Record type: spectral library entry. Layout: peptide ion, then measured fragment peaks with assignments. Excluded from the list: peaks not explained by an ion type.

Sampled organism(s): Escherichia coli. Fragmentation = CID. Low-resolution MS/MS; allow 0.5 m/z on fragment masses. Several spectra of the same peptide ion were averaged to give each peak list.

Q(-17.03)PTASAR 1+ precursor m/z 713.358
695.30  100 <precursor-H2O>
522.20  2 <b6-H2O 13C>
521.10  9 <b6-H2O>
506.20  3 <y5 13C>
505.20  16 <y5>
469.10  4 <b5 13C>
468.10  19 <b5>
451.20  8 <b5-H2O 13C>
450.10  38 <b5-H2O>
405.20  3 <y4 13C>
404.30  12 <y4>
382.00  5 <b4 13C>
380.90  38 <b4>
364.10  5 <b4-H2O 13C>
363.00  24 <b4-H2O>
353.10  10 <a4>
316.20  18 <y3-NH3>
310.20  31 <b3>
Reliability: 99%

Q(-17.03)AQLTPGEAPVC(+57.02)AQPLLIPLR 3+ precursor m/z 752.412
936.20  18 <b18²⁺>
879.60  14 <b17²⁺ or b9>
866.00  100 <y16²⁺>
821.70  7 <y7>
679.40  5 <b7>
605.40  3 <b6-NH3>
525.20  11 <b5>
507.30  4 <b5-H2O>
498.20  3 <y4>
385.40  3 <y3>
Reliability: 99%

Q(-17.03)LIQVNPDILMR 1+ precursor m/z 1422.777
1404.40  22 <precursor-H2O>
958.50  1 <y8 13C>
957.40  6 <y8>
858.40  5 <y7>
842.30  3 <y7-NH3 13C>
841.30  17 <y7-NH3>
745.40  2 <y6 13C>
744.30  16 <y6>
727.30  8 <y6-NH3>
565.20  12 <b5>
533.20  5 <y4 13C>
532.30  100 <y4>
Reliability: 99%

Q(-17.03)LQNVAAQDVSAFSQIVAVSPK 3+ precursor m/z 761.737
1075.50  2 <y10>
1020.20  10 <b20²⁺>
977.00  100 <b19²⁺>
927.50  33 <b18²⁺>
891.90  11 <b17²⁺>
859.40  31 <y17²⁺>
850.40  12 <y17-H2O²⁺>
841.40  3 <y8>
788.40  2 <y15²⁺>
709.30  3 <b7 13C>
708.30  10 <b7>
638.20  3 <b6 13C>
637.10  16 <b6>
600.30  5 <y6>
567.10  6 <b5 13C>
566.20  63 <b5>
501.30  6 <y5>
467.10  4 <b4>
430.20  2 <y4>
331.20  76 <y3>
244.10  4 <y2>
Reliability: 99%